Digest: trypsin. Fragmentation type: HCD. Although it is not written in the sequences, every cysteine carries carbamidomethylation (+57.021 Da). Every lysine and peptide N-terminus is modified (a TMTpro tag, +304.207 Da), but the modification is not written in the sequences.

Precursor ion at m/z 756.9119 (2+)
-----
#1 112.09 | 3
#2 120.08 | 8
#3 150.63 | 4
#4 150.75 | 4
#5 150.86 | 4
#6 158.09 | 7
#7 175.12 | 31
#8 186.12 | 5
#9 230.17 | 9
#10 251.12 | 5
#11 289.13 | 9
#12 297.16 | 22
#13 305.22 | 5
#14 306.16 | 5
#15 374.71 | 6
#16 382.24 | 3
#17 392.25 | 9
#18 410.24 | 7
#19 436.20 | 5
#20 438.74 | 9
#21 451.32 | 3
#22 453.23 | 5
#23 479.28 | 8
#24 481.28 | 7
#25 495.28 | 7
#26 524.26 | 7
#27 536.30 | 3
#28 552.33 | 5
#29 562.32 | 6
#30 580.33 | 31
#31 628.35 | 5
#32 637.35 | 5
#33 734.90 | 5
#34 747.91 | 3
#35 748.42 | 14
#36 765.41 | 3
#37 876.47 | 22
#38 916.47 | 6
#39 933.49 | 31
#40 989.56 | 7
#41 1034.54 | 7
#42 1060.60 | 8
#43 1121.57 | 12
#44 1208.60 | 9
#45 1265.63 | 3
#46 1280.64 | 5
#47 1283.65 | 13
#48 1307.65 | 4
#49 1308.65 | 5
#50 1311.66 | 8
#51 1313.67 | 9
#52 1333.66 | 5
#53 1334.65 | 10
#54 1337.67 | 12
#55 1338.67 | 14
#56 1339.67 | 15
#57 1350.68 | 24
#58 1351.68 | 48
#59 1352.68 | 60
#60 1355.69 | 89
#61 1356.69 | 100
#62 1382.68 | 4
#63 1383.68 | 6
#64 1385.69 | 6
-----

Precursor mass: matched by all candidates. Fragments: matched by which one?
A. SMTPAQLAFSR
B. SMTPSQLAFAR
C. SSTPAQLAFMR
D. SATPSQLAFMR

Best fit: C
Matches among the b and y ions: 3 for A, 3 for B, 16 for C and 12 for D.

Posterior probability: 99%
Fragment annotation: 175.12 y1; 306.16 y2; 453.23 y3; 524.26 y4; 637.35 y5; 765.41 y6; 933.49 y8; 1034.54 y9; 1121.57 y10; 392.25 b1; 479.28 b2; 580.33 b3; 748.42 b5; 876.47 b6; 989.56 b7; 1060.60 b8; 158.09 y1-NH3; 289.13 y2-NH3; 436.20 y3-NH3; 916.47 y8-NH3; 562.32 b3-H2O; 552.33 a3; 747.91 precursor-H2O++; 297.16 int(PAQ); 410.24 int(PAQL); 481.28 int(PAQLA); 628.35 int(PAQLAF); 112.09 immonium R-NH3; 120.08 immonium F; 305.22 tag ion